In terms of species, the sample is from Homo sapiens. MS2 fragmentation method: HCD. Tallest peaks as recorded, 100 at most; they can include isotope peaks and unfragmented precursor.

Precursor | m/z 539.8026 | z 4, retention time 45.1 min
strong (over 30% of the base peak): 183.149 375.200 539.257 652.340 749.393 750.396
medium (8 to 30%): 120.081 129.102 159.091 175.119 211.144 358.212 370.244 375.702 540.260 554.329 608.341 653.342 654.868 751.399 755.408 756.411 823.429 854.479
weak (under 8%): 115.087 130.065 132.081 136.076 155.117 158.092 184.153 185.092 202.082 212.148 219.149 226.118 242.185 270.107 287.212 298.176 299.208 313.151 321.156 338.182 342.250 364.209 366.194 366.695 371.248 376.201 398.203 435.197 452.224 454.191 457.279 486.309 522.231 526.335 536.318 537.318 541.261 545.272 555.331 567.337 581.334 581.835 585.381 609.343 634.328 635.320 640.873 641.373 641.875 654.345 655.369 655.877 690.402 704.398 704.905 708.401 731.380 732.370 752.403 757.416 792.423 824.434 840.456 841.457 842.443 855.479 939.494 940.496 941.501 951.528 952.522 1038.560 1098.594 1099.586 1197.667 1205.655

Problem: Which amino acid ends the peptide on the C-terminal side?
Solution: Residue: arginine (R).

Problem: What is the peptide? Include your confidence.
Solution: KLGAPSPGDKPIFVPLSNYR
Conf.: 99%

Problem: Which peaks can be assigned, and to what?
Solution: y6+ at 749.393, int PI-CO at 183.149, y5+ at 652.340, y6+ M+1 at 750.396, y6++ at 375.200, int PI at 211.144, imm F at 120.081, b6+ at 554.329, b4+ at 370.244, y5+ M+1 at 653.342, y6++ M+1 at 375.702, b9+ at 823.429, y6+ M+2 at 751.399, int PIF at 358.212, int PGDKPI at 608.341, y1+ at 175.119, b13++ at 654.868, b12++ at 581.334, b13++ M+1 at 655.369, b9+ M+1 at 824.434, int PI-CO M+1 at 184.153, y3+ at 452.224, b10+ at 951.528, a4+ at 342.250, b6+ M+1 at 555.331, y6-H2O++ at 366.194, b6-H2O+ at 536.318, y6-NH3+ at 732.370, y5-H2O+ at 634.328, y6-H2O+ at 731.380, int PGDK at 398.203, int PGD at 270.107, y2+ at 338.182, y2-NH3+ at 321.156, int KPIF at 486.309, y6++ M+2 at 376.201, b4+ M+1 at 371.248, y5+ M+2 at 654.345, int PSPGD at 454.191, int PGDKPI M+1 at 609.343, y3-NH3+ at 435.197, int SN at 202.082, y5-NH3+ at 635.320, b14++ at 704.398, int PI M+1 at 212.148, a6+ at 526.335, b13++ M+2 at 655.877, y4-NH3+ at 522.231, b12++ M+1 at 581.835, y6-H2O++ M+1 at 366.695, b3+ at 299.208, int PS at 185.092, y1-NH3+ at 158.092, int GAP at 226.118, b2+ at 242.185, b6-H2O+ M+1 at 537.318, int PIFV at 457.279, imm Y at 136.076, b14++ M+1 at 704.905, y6+ M+3 at 752.403, int PLS at 298.176, int GAPS at 313.151, b8+ at 708.401, y10+ at 1205.655

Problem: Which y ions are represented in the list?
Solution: y1, y2, y3, y5, y6 and y10.